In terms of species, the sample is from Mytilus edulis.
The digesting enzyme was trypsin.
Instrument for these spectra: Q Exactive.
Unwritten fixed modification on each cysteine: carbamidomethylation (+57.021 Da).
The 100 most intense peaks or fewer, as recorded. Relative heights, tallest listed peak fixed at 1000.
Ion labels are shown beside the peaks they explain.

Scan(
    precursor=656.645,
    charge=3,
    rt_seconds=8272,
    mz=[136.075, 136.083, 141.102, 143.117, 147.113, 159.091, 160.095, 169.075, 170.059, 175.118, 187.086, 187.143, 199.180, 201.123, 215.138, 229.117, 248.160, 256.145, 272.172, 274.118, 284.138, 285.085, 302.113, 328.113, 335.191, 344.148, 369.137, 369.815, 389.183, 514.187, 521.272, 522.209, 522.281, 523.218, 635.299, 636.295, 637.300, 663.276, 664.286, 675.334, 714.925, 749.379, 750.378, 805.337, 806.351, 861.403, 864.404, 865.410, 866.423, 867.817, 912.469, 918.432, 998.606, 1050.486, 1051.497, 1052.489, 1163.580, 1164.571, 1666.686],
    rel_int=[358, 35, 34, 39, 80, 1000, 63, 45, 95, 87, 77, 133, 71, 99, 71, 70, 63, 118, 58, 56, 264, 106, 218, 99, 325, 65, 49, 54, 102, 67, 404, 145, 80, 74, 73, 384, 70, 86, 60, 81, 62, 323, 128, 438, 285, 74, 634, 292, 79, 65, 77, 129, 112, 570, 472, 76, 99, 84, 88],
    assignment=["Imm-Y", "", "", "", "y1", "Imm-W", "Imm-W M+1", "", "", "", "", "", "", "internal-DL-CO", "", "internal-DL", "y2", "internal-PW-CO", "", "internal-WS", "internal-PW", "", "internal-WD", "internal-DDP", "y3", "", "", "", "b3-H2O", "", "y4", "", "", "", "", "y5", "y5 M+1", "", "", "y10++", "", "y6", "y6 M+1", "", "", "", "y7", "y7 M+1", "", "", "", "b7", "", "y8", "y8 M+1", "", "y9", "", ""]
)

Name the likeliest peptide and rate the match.
YKDDPWLWDLDWSTK, confident, 99%

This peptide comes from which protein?
POLG (MEDL_34641, A0A8S3SLJ1), residues 471 to 485.